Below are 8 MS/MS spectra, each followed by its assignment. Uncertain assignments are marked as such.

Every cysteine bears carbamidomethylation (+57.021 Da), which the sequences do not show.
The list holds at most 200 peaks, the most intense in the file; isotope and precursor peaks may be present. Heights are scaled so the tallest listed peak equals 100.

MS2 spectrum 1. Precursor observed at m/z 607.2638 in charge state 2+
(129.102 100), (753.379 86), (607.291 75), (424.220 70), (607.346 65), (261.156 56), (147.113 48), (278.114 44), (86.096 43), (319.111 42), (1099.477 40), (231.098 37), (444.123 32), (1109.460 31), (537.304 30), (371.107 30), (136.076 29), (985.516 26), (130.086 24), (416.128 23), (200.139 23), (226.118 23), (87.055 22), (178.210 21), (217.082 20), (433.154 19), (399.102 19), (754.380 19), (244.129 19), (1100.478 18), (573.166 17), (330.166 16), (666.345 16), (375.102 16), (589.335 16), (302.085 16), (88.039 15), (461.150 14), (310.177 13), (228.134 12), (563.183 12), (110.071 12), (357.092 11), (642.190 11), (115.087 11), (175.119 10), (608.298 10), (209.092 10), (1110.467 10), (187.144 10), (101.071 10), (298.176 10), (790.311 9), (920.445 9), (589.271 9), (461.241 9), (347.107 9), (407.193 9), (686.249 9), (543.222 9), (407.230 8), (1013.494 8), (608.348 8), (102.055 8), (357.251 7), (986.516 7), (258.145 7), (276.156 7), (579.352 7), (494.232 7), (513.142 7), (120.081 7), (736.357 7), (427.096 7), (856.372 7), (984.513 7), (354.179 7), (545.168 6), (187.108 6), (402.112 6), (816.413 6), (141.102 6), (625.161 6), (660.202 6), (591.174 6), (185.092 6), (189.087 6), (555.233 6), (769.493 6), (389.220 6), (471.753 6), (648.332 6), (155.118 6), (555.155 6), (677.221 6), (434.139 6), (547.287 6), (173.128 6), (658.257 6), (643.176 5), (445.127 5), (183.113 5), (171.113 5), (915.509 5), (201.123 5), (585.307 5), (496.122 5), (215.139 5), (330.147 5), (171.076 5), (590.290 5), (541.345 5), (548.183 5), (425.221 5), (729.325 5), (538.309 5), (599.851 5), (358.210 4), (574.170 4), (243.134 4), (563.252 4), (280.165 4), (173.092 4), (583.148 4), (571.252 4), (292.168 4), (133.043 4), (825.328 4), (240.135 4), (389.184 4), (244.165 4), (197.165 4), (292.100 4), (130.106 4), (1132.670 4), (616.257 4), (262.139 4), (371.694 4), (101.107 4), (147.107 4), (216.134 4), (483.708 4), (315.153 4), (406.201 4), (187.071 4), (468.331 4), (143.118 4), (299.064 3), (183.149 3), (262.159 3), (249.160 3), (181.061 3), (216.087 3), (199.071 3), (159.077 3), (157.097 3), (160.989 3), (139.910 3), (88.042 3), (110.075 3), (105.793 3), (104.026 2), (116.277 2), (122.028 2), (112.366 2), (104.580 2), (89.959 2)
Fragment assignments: y1+ 147.11, y2+ 310.18, y3+ 424.22, y4+ 537.30, b6+ 677.22, b7+ 790.31, y1-H2O+ 129.10, y1-NH3+ 130.09, y2-H2O+ 292.17, y3-NH3+ 407.19, b6-NH3+ 660.20, immonium L/I 86.10, immonium N 87.06, immonium K 101.11, immonium H 110.07, immonium Y 136.08, y1-H2O+ isotope 130.11, y3+ isotope 425.22, y4+ isotope 538.31
Best candidate: S[+79.9663]N[+0.9840]SGHIINYK
Probability: 80%
Close rivals: SN[+0.9840]S[+79.9663]GHIINYK, probability 15%
Positional isomers that this scan does not fully resolve.

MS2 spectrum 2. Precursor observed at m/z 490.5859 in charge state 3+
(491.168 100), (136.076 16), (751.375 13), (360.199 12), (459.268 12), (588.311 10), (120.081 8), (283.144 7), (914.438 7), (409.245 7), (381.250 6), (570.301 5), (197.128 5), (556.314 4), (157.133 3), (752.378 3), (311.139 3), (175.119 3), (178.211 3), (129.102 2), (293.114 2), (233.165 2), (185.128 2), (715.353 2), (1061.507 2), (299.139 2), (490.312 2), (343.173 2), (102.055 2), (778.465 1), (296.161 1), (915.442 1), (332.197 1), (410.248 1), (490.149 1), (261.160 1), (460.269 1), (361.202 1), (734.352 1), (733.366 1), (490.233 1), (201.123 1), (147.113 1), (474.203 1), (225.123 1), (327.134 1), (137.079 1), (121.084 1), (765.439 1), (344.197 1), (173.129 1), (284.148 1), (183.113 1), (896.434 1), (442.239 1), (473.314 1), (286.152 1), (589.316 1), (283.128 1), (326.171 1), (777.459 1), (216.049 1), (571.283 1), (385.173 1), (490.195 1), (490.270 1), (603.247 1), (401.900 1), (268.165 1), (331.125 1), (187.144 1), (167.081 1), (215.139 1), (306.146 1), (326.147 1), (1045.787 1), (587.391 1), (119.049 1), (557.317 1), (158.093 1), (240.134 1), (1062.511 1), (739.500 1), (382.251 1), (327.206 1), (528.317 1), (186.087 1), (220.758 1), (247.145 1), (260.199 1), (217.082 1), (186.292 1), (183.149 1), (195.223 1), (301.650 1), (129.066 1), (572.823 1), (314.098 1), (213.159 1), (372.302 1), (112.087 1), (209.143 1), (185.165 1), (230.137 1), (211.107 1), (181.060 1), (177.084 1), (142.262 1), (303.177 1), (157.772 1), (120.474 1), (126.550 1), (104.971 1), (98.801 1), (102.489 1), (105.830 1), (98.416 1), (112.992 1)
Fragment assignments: y1+ 175.12, y2+ 303.18, y3+ 360.20, y4+ 459.27, y4++ 230.14, y5+ 588.31, y6+ 751.38, y7+ 914.44, y8+ 1061.51, b2+ 225.12, b3+ 296.16, b4+ 409.25, b5+ 556.31, y1-NH3+ 158.09, y2-NH3+ 286.15, y3-NH3+ 343.17, y4-NH3+ 442.24, y5-H2O+ 570.30, y5-NH3+ 571.28, y6-H2O+ 733.37, y6-NH3+ 734.35, y7-H2O+ 896.43, a2+ 197.13, a3+ 268.17, a4+ 381.25, a5+ 528.32, int. LA-CO 157.13, int. LA 185.13, int. GQ 186.09, int. IF-CO 233.17, int. IF 261.16, int. FY-CO 283.14, int. YE 293.11, int. YY-CO 299.14, int. FY 311.14, int. YY 327.13, int. AIF 332.20, int. FYY 474.20, int. FYYE 603.25, immonium E 102.06, immonium R-NH3 112.09, immonium F 120.08, immonium Y 136.08, immonium F isotope 121.08, immonium Y isotope 137.08, int. FY-CO isotope 284.15, y3+ isotope 361.20, a4+ isotope 382.25, b4+ isotope 410.25, y4+ isotope 460.27, b5+ isotope 557.32, y5+ isotope 589.32, y6+ isotope 752.38, y7+ isotope 915.44, y8+ isotope 1062.51
Best candidate: [-18.0106]-ELAIFYYEVGQR
Probability: 99%
Formula: C70H100N16O19; Monoisotopic mass: 1468.7351 Da

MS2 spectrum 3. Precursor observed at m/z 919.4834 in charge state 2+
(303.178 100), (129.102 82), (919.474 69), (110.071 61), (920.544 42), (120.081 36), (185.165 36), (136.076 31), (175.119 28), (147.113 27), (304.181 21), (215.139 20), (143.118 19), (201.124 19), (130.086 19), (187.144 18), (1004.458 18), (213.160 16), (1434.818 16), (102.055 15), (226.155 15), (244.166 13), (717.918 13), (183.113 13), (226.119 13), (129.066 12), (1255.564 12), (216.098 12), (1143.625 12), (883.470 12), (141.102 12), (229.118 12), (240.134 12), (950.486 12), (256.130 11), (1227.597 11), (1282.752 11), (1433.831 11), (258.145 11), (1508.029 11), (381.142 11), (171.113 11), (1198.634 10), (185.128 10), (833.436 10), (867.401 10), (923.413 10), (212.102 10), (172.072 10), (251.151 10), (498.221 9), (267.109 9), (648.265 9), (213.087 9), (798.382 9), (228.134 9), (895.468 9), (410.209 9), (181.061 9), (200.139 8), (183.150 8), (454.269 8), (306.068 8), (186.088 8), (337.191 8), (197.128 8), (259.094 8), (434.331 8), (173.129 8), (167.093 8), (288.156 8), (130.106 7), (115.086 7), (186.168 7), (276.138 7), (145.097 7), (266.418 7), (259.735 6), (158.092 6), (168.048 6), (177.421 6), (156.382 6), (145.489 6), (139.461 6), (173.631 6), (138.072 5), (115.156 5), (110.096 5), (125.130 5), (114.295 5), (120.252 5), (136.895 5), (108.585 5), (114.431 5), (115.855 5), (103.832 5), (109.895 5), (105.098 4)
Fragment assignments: no assignments
Best candidate: unassigned

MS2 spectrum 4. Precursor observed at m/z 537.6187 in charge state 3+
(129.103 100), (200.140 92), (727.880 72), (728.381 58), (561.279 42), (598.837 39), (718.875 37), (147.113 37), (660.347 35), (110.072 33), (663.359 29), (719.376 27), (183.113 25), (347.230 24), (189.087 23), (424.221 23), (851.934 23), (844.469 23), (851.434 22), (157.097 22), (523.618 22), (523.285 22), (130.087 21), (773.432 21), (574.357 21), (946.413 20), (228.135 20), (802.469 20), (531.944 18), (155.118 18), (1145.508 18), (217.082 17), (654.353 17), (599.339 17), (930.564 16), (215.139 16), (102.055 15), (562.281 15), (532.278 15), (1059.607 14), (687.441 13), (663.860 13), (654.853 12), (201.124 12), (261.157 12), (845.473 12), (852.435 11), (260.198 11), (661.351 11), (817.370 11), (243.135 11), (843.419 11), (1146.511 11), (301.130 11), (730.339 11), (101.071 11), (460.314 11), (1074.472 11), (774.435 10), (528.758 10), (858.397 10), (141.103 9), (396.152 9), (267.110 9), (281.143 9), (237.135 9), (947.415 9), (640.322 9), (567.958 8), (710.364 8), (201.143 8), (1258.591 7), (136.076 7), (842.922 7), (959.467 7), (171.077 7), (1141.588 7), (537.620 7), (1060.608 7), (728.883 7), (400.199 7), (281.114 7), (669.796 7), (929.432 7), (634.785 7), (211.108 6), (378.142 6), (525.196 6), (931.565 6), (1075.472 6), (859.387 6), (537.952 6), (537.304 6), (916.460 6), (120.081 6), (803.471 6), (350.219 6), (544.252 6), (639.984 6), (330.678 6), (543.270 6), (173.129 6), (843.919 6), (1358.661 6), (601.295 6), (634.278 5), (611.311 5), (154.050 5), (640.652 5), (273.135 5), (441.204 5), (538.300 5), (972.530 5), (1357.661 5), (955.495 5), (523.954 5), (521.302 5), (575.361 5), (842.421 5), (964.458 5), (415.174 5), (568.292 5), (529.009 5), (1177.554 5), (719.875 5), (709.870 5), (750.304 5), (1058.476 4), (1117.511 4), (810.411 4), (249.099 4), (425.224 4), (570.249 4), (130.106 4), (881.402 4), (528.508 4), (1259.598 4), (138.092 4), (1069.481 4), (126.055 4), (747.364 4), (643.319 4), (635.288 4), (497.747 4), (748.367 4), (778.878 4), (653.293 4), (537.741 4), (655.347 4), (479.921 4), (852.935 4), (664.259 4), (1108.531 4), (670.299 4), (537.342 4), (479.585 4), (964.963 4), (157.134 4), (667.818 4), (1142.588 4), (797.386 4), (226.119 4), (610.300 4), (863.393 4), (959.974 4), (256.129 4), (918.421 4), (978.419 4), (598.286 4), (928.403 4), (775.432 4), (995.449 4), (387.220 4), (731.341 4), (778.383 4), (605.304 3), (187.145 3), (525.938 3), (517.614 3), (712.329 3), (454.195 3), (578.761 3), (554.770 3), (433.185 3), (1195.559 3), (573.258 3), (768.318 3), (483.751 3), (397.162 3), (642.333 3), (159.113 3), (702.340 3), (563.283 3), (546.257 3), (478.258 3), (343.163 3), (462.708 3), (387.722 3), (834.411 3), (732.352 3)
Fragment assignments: y1+ 147.11, y2+ 260.20, y3+ 347.23, y4+ 460.31, y5+ 574.36, y6+ 687.44, y7+ 802.47, y8+ 930.56, y9+ 1059.61, y10++ 598.84, y11++ 663.36, y12++ 727.88, y1-H2O+ 129.10, y1-NH3+ 130.09, y9-H2O++ 521.30, y11-H2O++ 654.35, y12-H2O++ 718.88, int. DLN 343.16, int. EEH-H2O 378.14, int. EEH 396.15, int. EEHE 525.20, immonium E 102.06, immonium H 110.07, y1-H2O+ isotope 130.11, int. EEH isotope 397.16, y5+ isotope 575.36, y10++ isotope 599.34, y11-H2O++ isotope 654.85, y11-H2O++ 2nd isotope 655.35, y11++ isotope 663.86, y12-H2O++ isotope 719.38, y12-H2O++ 2nd isotope 719.88, y12++ isotope 728.38, y12++ 2nd isotope 728.88, y7+ isotope 803.47, y8+ isotope 931.57, y9+ isotope 1060.61
Best candidate: [+42.0106]-LEEHEKDLNISLK as its M+1 isotope
Probability: 99%
Formula: C70H116N18O25; Monoisotopic mass: 1608.8359 Da

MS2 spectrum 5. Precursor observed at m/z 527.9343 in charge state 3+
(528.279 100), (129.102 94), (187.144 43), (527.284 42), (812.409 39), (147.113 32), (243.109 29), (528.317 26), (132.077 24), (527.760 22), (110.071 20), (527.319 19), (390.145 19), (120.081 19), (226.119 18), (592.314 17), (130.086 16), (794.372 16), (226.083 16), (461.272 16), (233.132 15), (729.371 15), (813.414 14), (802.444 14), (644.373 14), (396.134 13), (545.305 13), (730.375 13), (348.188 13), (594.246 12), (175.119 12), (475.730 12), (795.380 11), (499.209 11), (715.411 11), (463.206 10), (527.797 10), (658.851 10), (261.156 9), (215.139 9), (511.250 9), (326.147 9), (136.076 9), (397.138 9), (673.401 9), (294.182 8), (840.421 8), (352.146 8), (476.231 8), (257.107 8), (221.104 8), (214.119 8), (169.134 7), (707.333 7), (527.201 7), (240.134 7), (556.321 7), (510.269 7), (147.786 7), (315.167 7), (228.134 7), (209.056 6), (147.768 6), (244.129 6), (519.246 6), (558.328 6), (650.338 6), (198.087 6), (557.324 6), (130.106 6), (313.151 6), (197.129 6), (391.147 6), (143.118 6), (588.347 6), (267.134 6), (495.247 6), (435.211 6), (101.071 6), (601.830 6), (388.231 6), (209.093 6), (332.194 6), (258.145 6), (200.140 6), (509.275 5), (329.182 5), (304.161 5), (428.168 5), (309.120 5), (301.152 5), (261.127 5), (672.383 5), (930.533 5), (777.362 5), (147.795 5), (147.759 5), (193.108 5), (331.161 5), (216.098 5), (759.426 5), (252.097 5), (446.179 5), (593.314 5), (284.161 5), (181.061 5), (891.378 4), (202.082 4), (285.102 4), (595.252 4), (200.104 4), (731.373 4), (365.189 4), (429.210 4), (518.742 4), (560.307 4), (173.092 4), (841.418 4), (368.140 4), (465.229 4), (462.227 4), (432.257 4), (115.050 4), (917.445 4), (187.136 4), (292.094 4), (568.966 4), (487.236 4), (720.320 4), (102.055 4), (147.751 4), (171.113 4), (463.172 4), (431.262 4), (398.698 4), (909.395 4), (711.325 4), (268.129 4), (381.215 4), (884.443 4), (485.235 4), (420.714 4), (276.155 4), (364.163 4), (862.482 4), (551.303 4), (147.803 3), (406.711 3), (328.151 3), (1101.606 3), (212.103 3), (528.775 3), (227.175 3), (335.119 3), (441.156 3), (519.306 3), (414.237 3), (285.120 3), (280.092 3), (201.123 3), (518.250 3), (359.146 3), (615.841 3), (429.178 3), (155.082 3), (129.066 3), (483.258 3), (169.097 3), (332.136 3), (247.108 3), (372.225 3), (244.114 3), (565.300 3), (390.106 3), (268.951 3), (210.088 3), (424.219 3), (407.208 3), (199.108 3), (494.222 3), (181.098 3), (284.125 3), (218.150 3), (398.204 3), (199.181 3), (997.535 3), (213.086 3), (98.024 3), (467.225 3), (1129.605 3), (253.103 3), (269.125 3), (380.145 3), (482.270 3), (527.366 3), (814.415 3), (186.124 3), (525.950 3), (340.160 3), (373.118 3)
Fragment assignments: no assignments
Best candidate: none found

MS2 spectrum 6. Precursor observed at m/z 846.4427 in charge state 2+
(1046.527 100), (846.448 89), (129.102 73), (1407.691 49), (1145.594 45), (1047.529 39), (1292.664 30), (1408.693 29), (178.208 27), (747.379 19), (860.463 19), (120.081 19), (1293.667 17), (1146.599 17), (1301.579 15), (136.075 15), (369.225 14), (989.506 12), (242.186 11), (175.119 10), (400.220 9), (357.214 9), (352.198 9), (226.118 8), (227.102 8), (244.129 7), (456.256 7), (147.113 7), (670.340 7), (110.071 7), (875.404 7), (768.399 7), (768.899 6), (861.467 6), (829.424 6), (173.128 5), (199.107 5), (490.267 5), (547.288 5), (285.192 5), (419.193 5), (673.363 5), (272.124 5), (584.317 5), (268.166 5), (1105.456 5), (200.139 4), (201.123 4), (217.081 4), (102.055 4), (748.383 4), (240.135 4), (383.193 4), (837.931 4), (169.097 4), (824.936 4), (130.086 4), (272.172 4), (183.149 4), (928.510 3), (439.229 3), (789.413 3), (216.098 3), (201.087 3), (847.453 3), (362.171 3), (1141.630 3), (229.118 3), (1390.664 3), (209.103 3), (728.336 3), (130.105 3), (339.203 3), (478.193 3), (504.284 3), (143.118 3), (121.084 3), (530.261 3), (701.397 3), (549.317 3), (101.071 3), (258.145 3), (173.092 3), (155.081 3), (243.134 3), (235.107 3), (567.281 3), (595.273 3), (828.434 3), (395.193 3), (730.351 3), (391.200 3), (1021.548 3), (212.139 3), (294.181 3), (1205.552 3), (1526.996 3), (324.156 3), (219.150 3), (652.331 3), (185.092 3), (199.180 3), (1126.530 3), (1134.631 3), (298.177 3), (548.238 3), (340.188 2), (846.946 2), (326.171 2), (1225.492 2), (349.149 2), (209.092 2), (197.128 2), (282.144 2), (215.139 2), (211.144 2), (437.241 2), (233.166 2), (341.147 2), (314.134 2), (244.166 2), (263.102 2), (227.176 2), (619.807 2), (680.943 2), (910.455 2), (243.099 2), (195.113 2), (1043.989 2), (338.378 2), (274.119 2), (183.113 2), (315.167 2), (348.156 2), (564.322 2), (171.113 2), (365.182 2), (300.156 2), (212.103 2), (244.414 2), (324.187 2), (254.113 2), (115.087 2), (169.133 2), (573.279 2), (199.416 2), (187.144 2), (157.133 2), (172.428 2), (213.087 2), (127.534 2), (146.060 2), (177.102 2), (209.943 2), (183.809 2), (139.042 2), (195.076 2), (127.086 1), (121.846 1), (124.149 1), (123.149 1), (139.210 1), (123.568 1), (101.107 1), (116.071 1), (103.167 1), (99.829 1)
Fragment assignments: y1+ 175.12, y2+ 272.17, y3+ 369.23, y4+ 456.26, y5+ 584.32, y6+ 747.38, y7+ 860.46, y8+ 989.51, y9+ 1046.53, y10+ 1145.59, y11+ 1292.66, y12+ 1407.69, y13++ 768.40, y3-NH3+ 352.20, y4-NH3+ 439.23, y6-NH3+ 730.35, y12-NH3+ 1390.66, int. SP 185.09, int. PP 195.11, int. EI-CO 215.14, int. QS 216.10, int. DF-CO 235.11, int. EI 243.13, int. KD 244.13, int. DF 263.10, int. SPP 282.14, int. GEI 300.16, int. DFV 362.17, int. KDF 391.20, int. DFVG 419.19, int. KDFV 490.27, immonium Q 101.07, immonium K 101.11, immonium E 102.06, immonium F 120.08, immonium Y 136.08, immonium F isotope 121.08, y6+ isotope 748.38, y13++ isotope 768.90, y7+ isotope 861.47, y9+ isotope 1047.53, y10+ isotope 1146.60, y11+ isotope 1293.67, y12+ isotope 1408.69
Best candidate: [+42.0106]-LKDFVGEIYQSPPR as its M+1 isotope
Probability: 99%
Formula: C78H119N19O23; Monoisotopic mass: 1689.8726 Da

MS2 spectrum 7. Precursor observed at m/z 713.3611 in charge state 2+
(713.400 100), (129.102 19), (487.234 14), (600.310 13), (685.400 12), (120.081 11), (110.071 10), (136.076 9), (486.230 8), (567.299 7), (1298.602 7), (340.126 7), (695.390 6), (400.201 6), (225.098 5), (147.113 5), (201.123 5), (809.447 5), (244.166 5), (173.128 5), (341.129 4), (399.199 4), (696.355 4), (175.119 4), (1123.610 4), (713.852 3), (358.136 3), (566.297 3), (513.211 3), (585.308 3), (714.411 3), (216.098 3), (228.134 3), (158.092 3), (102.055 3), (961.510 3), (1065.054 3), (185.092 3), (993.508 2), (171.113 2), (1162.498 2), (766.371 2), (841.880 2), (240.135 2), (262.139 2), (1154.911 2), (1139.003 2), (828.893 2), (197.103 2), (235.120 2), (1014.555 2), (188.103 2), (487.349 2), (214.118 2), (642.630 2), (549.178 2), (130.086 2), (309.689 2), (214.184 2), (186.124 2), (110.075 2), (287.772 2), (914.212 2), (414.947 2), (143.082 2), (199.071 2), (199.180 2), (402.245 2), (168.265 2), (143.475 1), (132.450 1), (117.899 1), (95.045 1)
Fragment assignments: no assignments
Best candidate: no confident match

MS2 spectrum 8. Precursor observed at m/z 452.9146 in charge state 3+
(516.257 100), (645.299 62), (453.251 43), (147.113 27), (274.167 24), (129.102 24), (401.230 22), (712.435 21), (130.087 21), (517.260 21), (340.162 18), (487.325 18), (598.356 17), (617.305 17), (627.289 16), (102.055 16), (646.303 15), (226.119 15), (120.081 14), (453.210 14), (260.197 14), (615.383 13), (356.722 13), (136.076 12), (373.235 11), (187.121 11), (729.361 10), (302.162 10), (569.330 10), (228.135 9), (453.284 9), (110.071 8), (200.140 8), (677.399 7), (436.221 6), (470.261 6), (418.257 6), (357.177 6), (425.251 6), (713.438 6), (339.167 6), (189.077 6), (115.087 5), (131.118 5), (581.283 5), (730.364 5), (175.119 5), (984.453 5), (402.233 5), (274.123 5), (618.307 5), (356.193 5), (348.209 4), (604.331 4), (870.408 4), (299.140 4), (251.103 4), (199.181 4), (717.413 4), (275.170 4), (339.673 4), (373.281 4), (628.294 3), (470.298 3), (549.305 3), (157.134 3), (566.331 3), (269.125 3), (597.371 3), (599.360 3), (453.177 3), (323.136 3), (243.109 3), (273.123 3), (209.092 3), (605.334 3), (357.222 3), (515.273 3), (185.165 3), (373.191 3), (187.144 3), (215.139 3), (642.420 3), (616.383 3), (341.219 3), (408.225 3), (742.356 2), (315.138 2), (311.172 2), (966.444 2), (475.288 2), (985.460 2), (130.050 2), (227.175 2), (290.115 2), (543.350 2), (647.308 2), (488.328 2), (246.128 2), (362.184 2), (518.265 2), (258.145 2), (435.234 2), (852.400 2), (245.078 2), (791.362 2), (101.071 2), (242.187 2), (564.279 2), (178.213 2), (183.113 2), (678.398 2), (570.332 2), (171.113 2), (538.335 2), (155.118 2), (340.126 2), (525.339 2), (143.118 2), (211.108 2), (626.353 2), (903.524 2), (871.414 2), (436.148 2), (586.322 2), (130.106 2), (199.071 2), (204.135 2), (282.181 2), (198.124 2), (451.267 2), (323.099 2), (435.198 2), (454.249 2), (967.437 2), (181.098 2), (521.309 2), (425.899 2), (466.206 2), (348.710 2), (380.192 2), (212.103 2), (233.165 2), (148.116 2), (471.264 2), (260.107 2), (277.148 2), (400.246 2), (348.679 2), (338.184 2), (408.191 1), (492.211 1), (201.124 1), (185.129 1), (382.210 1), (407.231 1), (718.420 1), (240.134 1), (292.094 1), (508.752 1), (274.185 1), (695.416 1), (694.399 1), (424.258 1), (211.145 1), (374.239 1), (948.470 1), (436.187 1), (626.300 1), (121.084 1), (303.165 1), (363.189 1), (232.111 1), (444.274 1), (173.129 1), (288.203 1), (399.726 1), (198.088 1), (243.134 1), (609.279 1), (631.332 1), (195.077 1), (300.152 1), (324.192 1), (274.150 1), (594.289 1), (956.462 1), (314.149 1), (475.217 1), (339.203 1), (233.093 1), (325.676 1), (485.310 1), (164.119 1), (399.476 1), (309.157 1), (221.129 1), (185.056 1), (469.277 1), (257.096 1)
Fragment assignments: y1+ 147.11, y2+ 260.20, y3+ 373.28, y3++ 187.14, y4+ 487.33, y6+ 615.38, b7+ 870.41, b8+ 984.45, y1-H2O+ 129.10, y1-NH3+ 130.09, y2-H2O+ 242.19, y4-NH3+ 470.30, y6-NH3+ 598.36, b7-H2O+ 852.40, b8-H2O+ 966.44, a8+ 956.46, int. AGN 243.11, int. NLI 341.22, int. IAGN 356.19, immonium E 102.06, immonium F 120.08, immonium Y 136.08, immonium F isotope 121.08, y1-H2O+ isotope 130.11, y1+ isotope 148.12, y4+ isotope 488.33, y6-NH3+ isotope 599.36, y6+ isotope 616.38, b7+ isotope 871.41, b8-H2O+ isotope 967.44, b8+ isotope 985.46
Best candidate: [+42.0106]-YFEFIAGNLIK
Probability: 99%
Formula: C67H97N13O17; Monoisotopic mass: 1355.7125 Da

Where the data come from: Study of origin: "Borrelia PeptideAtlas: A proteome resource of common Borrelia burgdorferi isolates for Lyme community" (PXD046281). Organism of origin: Borreliella burgdorferi. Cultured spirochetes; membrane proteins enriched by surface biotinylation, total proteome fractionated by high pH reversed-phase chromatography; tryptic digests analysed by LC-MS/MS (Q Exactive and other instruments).